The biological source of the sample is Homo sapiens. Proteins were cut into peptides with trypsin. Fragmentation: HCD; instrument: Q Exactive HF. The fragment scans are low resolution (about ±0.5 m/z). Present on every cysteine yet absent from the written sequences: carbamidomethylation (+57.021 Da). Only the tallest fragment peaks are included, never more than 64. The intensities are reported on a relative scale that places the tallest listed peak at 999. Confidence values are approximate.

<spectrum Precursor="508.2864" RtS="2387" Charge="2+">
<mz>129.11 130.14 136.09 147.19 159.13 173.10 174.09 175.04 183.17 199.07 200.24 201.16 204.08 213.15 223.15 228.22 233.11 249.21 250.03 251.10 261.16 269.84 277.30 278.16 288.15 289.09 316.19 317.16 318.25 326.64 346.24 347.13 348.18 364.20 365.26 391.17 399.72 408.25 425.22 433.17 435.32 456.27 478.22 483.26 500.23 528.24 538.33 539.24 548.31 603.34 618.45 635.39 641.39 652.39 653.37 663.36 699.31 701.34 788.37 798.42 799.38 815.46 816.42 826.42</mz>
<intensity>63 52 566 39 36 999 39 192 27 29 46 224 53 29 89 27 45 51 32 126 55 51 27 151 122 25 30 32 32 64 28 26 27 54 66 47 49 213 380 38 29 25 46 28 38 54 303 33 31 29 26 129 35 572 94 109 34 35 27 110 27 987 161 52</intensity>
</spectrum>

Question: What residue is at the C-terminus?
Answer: Arginine [R].

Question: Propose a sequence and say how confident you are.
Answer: {"SLYNIHLR": 0.99}

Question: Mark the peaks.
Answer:
175.04  y1
288.15  y2
425.22  y3
538.33  y4
652.39  y5
815.46  y6
201.16  b2
364.20  b3
478.22  b4
635.39  y5-NH3
798.42  y6-NH3
183.17  b2-H2O
346.24  b3-H2O
173.10  a2
408.25  y3-NH3 or y6²⁺
136.09  immonium Y
539.24  y4 isotope
653.37  y5 isotope
799.38  y6-NH3 isotope
816.42  y6 isotope

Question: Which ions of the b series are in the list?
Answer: b2, b3 and b4.

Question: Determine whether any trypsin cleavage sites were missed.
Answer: None.

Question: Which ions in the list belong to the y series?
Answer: y1, y2, y3, y4, y5 and y6.